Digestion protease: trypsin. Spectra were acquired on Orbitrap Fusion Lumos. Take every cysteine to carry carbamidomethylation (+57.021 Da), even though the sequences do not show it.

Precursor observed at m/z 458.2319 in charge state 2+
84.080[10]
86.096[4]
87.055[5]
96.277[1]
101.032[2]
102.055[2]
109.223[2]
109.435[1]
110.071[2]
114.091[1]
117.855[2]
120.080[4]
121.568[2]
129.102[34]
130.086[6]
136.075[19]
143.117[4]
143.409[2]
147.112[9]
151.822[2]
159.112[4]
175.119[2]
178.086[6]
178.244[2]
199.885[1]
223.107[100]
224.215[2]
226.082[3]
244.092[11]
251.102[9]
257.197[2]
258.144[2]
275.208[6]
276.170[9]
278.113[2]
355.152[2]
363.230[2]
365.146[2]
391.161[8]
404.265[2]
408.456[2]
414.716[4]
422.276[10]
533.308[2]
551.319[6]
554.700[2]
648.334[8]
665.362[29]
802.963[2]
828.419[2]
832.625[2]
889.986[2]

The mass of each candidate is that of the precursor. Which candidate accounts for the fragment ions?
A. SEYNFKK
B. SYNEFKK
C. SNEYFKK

Answer: B (SYNEFKK).

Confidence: firm, 99%
Fragment assignments: 84.080 K-NH3 immonium; 87.055 N immonium; 102.055 E immonium; 120.080 F immonium; 129.102 y1-H2O; 130.086 y1-NH3; 136.075 Y immonium; 147.112 y1; 223.107 a2; 226.082 int. NE-H2O; 244.092 int. NE; 251.102 b2; 257.197 y2-H2O; 275.208 y2; 276.170 int. FK; 278.113 int. YN; 365.146 b3; 391.161 int. NEF; 404.265 y3-H2O; 414.716 y6++; 422.276 y3; 533.308 y4-H2O; 551.319 y4; 648.334 y5-NH3; 665.362 y5; 828.419 y6